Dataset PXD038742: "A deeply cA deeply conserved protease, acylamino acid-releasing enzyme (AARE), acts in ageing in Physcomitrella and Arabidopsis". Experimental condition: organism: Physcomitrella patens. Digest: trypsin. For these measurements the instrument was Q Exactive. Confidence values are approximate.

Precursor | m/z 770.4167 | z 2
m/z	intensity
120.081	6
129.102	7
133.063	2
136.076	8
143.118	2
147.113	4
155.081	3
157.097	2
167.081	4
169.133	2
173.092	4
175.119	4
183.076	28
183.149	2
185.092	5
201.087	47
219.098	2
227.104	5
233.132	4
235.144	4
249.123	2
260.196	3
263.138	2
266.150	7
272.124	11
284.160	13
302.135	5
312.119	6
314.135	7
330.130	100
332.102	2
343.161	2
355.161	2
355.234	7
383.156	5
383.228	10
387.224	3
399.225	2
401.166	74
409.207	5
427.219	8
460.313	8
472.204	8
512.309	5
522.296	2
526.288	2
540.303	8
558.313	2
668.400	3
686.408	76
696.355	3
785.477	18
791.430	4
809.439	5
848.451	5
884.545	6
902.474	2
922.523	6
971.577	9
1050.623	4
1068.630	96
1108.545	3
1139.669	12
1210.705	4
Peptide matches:
1. (+42.01)-SAEAAPSVVPESLLK (secure)
Error: -0.2 ppm; Explained intensity: 85%; Neutral mass: 1538.819 Da
Matched peaks:
m/z 129.10: y1-H2O
m/z 147.11: y1
m/z 157.10: int(PS-CO)
m/z 167.08: int(PS-H2O)
m/z 173.09: a2
m/z 183.08: b2-H2O
m/z 185.09: int(PS)
m/z 201.09: b2
m/z 227.10: int(PE)
m/z 260.20: y2
m/z 266.15: int(PSV-H2O)
m/z 272.12: int(AEA)
m/z 284.16: int(PSV)
m/z 302.14: a3
m/z 312.12: b3-H2O
m/z 314.14: int(PES)
m/z 330.13: b3
m/z 343.16: int(AEAA)
m/z 383.16: b4-H2O
m/z 383.23: int(PSVV)
m/z 401.17: b4
m/z 427.22: int(PESL)
m/z 460.31: y4
m/z 472.20: b5
m/z 540.30: int(PESLL)
m/z 668.40: y6-H2O
m/z 686.41: y6
m/z 785.48: y7
m/z 884.55: y8
m/z 971.58: y9
m/z 1050.62: y10-H2O
m/z 1068.63: y10
m/z 1139.67: y11
m/z 1210.71: y12